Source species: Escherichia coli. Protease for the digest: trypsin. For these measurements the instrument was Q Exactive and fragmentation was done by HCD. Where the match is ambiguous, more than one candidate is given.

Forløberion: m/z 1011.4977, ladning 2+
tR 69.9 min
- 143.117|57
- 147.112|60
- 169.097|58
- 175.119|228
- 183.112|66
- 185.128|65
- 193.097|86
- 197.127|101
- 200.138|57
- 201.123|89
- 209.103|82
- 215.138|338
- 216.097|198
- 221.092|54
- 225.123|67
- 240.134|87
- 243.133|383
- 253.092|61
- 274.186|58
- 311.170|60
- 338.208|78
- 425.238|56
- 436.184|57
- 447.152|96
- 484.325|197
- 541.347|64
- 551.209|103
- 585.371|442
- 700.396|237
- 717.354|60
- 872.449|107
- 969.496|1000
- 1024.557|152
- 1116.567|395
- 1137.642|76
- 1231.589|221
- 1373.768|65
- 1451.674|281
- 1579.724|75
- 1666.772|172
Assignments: [(175.119, "y1"), (183.112, "int. LS-H2O"), (201.123, "int. LS"), (215.138, "a2"), (216.097, "int. SQ"), (225.123, "b2-H2O"), (243.133, "b2"), (274.186, "y2"), (338.208, "b3-H2O"), (425.238, "b4-H2O"), (484.325, "y4"), (551.209, "int. SQYD[Carbamidomethyl]"), (585.371, "y5"), (700.396, "y6"), (717.354, "b6-NH3"), (872.449, "y8"), (969.496, "y9"), (1116.567, "y10"), (1451.674, "y12"), (1579.724, "y13"), (1666.772, "y14")]
First choice: ELLSQYD[Carbamidomethyl]FPGDDTPIVR
Match confidence: unlikely, 25%
Observed mass: 2020.981 Da